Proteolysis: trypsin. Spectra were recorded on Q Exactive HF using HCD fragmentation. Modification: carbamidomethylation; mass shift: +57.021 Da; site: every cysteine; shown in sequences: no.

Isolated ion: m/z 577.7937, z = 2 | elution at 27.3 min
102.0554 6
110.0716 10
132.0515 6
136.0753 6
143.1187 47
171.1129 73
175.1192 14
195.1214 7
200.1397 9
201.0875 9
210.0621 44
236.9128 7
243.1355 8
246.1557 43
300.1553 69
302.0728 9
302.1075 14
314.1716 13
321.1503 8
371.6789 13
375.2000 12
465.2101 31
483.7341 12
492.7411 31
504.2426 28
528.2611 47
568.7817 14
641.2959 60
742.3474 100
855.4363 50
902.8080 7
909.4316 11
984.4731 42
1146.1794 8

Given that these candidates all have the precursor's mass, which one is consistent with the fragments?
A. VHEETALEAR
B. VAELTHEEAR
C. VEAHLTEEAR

VAELTHEEAR (B). Series b and y, matched ions: 5 for A, 15 for B and 8 for C.

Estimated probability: 0.99
Peak annotations: 175.1192 -> y1; 246.1557 -> y2; 375.2000 -> y3; 504.2426 -> y4; 641.2959 -> y5; 321.1503 -> y5 2+; 742.3474 -> y6; 371.6789 -> y6 2+; 855.4363 -> y7; 984.4731 -> y8; 492.7411 -> y8 2+; 528.2611 -> y9 2+; 171.1129 -> b2; 300.1553 -> b3; 909.4316 -> b8; 483.7341 -> y8-H2O 2+; 143.1187 -> a2; 568.7817 -> p-H2O 2+; 201.0875 -> int AE; 243.1355 -> int EL; 314.1716 -> int AEL; 102.0554 -> E immonium; 110.0716 -> H immonium